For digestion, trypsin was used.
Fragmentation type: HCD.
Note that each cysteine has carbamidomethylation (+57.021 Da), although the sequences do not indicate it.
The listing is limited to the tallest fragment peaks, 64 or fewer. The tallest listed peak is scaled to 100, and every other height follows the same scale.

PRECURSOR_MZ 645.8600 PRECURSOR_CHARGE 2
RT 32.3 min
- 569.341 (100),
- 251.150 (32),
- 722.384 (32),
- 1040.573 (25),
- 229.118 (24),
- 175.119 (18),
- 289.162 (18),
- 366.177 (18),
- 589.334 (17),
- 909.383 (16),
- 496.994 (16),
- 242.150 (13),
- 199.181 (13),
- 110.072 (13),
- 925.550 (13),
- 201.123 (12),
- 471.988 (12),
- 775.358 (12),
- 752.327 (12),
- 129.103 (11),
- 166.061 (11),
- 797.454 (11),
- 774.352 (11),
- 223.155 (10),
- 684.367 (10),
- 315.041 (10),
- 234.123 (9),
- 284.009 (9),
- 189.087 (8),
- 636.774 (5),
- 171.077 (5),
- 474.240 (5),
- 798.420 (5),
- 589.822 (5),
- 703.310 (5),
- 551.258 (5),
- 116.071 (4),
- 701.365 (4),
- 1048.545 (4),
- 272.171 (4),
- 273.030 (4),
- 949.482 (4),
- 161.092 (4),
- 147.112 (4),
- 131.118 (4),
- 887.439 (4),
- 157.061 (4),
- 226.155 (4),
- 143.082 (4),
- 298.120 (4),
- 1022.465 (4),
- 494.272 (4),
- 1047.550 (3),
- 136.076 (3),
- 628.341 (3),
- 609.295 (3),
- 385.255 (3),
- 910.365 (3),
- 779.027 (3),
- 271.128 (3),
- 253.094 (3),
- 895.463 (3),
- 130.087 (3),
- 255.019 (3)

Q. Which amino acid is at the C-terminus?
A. That is arginine (R).

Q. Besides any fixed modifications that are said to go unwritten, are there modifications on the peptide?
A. No, none to report.

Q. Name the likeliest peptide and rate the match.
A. LHDKLDPSPLR
Posterior probability: 0.99

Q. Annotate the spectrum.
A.
569.34	y5
251.15	b2
722.38	b6
1040.57	y9
229.12	int. LD
175.12	y1
366.18	b3
110.07	immonium H
925.55	y8
201.12	int. LD-CO
797.45	y7
223.16	a2
684.37	y6
494.27	b4
385.26	y3
253.09	int. HD

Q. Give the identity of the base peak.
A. The ion observed at m/z 569.341 is y5. It represents the last 5 residues (PSPLR), charge 1+.

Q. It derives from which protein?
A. Kelch-like protein 22 (KLHL22, Q53GT1), residues 257 to 267.